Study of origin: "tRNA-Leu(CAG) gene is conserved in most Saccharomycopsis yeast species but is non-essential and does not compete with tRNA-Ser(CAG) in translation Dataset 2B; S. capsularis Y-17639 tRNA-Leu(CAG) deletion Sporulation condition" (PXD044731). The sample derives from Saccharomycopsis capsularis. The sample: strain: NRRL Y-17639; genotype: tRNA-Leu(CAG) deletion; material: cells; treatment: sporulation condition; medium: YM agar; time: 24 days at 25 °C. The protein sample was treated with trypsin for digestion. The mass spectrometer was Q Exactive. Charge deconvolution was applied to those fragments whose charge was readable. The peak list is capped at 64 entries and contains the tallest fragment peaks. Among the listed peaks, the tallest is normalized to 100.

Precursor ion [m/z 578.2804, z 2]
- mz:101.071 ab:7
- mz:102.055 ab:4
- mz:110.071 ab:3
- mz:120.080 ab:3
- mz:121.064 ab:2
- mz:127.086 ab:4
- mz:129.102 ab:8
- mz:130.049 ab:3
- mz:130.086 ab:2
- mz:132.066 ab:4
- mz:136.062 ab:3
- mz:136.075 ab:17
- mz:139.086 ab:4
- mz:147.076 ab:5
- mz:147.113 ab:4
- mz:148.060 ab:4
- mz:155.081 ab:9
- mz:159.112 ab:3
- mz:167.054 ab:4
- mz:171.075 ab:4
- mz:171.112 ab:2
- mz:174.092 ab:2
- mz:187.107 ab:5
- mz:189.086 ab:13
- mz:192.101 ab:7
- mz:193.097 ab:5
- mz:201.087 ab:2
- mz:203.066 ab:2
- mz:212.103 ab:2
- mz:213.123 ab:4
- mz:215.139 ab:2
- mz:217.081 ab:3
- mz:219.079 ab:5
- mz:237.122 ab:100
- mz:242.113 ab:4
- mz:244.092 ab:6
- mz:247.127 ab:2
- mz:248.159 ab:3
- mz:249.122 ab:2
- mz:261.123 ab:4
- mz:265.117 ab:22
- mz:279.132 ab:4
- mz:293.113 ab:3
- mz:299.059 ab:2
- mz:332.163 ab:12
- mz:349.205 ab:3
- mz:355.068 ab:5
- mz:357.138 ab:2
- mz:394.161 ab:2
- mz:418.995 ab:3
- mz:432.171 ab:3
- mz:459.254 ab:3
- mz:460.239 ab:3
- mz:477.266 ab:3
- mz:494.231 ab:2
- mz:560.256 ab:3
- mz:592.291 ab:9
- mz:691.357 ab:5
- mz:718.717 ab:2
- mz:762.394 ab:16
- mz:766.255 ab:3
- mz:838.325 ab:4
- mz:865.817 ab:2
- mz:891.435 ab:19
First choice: TYEAVDQTTK (firm)
PTMs: none | Explained intensity: 60% | Protein match: Succinate--CoA ligase [ADP-forming] subunit alpha, mitochondrial (DASC09_052170, A0AAV5QTI8) | Protein positions: 186-195 | Measured neutral mass: 1154.546 Da | Residues the ladder does not order: T1-Y2
Assignments:
immonium Q	101.07
immonium E	102.06
y1-H2O	129.10
y1-NH3	130.09
immonium Y	136.08
y1	147.11
int. AV	171.11
int. EA	201.09
a2	237.12
int. DQ	244.09
y2	248.16
b2	265.12
int. YE	293.11
y3	349.21
b3	394.16
y4-H2O	459.25
y4-NH3	460.24
y4	477.27
y5	592.29
y6	691.36
y7	762.39
y8	891.44